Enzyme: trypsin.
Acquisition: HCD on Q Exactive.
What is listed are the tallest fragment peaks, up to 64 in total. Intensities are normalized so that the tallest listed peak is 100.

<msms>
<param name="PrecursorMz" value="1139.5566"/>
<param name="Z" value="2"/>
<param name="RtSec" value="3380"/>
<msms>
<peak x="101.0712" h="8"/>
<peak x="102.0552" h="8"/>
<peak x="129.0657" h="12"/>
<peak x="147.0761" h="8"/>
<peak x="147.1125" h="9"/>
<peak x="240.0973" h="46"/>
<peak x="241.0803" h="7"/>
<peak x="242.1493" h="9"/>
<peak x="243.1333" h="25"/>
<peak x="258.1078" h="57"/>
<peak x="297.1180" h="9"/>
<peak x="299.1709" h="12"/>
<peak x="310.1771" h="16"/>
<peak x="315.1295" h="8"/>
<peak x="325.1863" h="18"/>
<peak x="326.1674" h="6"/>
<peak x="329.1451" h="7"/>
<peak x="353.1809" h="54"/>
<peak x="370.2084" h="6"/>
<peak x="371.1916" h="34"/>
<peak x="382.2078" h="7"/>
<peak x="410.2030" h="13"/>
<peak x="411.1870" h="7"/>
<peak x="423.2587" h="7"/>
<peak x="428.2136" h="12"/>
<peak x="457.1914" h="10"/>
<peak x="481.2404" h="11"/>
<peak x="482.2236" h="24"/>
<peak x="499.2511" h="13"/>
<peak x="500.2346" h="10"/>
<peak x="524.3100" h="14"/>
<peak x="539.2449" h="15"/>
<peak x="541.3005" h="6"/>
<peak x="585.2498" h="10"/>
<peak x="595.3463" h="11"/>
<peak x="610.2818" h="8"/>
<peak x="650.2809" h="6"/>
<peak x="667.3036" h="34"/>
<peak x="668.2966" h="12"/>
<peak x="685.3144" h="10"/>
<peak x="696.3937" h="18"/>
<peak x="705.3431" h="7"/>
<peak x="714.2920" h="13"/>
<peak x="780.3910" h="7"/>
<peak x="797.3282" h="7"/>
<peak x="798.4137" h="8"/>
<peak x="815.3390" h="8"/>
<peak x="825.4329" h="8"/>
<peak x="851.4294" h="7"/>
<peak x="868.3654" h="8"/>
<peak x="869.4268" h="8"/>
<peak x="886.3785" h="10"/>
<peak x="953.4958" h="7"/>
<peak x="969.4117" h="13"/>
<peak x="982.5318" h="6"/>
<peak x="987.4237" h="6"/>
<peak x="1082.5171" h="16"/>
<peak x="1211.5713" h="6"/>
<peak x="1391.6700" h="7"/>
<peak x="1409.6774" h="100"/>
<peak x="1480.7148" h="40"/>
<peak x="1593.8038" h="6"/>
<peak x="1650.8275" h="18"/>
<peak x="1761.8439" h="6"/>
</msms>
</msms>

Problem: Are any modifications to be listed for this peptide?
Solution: Modifications to report: none.

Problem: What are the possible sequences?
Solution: EQLEQGLAPTEEQETATLYK
Certainty: 0.99
Competing matches: nothing close

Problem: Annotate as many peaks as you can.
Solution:
mz,ion
101.0712,immonium Q
102.0552,a1
147.1125,y1
240.0973,b2-H2O
241.0803,b2-NH3
242.1493,int(QL)
243.1333,int(LE)
258.1078,b2
297.1180,int(EQG-H2O)
299.1709,int(QGL)
310.1771,y2
315.1295,int(EQG)
353.1809,b3-H2O
370.2084,int(QGLA)
371.1916,b3
423.2587,y3
428.2136,int(LEQG)
457.1914,int(PTEE)
482.2236,b4-H2O
499.2511,int(QLEQ)
500.2346,b4
524.3100,y4
585.2498,int(PTEEQ)
595.3463,y5
610.2818,b5-H2O
667.3036,b6-H2O
668.2966,b6-NH3
685.3144,b6
696.3937,y6
705.3431,y12 2+
714.2920,int(PTEEQE)
780.3910,b7-H2O
825.4329,y7
851.4294,b8-H2O
869.4268,b8
953.4958,y8
1211.5713,y10
1391.6700,y12-H2O
1409.6774,y12
1480.7148,y13
1593.8038,y14
1650.8275,y15
1761.8439,y16-NH3

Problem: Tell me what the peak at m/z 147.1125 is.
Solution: The peak at m/z 147.1125 is assigned to y1, which represents the last residue (K), charge 1+.